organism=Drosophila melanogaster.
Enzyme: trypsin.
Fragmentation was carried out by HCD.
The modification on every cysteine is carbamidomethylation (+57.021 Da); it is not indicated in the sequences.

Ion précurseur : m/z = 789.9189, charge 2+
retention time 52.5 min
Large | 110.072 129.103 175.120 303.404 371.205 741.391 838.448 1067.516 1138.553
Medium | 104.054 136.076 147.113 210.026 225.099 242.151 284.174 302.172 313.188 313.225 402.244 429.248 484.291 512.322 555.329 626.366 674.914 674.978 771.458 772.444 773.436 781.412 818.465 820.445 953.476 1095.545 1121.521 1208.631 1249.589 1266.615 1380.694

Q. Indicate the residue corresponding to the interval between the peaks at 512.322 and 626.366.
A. Delta = 114.044; match: asparagine (N) (residue mass 114.043).

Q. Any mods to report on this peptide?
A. No reportable modification.

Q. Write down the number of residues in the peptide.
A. Residue count: 15.

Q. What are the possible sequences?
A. KAIQANDPDAAISHK
Probability correct: 99%

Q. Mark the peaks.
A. b8 838.448; b7 741.391; y3 371.205; y11 1138.553; y1-H2O 129.103; imm. H 110.072; y10 1067.516; b6 626.366; b3 313.225; y1 147.113; y2 284.174; y12-NH3 1249.589; b12 1208.631; y12 1266.615; b9 953.476; y4 484.291; int. AIQ 313.188; y5 555.329; int. SH 225.099; b5 512.322; b11 1095.545; b8-H2O 820.445; parent-NH3++ 781.412; int. IQ 242.151; y11-NH3 1121.521

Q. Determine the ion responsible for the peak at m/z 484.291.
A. That peak, m/z 484.291, is y4: the last 4 residues (ISHK), charge 1+.

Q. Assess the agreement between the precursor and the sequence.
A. Theoretical m/z = 789.9154, thus error = +4.5 ppm.

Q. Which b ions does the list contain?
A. b3, b5, b6, b7, b8, b9, b11 and b12.